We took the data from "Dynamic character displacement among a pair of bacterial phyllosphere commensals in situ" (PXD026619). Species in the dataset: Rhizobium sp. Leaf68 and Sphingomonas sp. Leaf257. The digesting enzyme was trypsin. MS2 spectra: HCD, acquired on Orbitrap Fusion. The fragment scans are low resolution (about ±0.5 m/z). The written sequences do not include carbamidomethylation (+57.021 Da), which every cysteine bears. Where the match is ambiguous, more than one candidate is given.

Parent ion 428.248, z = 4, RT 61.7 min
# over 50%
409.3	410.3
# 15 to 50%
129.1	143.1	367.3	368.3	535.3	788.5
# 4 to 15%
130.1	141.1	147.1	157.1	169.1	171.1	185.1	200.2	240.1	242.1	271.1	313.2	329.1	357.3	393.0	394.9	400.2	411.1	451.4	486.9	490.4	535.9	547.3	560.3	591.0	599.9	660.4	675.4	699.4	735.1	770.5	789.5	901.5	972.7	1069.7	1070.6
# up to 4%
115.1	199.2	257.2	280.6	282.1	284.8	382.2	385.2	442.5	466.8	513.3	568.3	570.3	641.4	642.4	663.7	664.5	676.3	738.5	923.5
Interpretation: AGLAAKEPAILDRWAK
Est. probability: 99%
Could also be: none
Formula: C78H128N22O21
Cleavages seen: 11 of 15
Stretches of unproven order: A1-G2, A5-K6, R13-A15
Peaks accounted for: 129.1 (b2); 147.1 (y1); 200.2 (y2-18); 242.1 (b3); 313.2 (b4); 394.9 (y6(2+)); 400.2 (y10(3+)); 451.4 (y7(2+)); 486.9 (y8(2+)); 490.4 (y13(3+)); 535.3 (y9(2+)); 560.3 (y4); 591.0 (y10-18(2+)); 599.9 (y10(2+)); 641.4 (b7); 675.4 (y5); 676.3 (y5 M+1); 699.4 (y12(2+)); 735.1 (y13(2+)); 738.5 (b8); 770.5 (y6-18); 788.5 (y6); 789.5 (y6 M+1); 901.5 (y7); 972.7 (y8); 1069.7 (y9); 1070.6 (y9 M+1)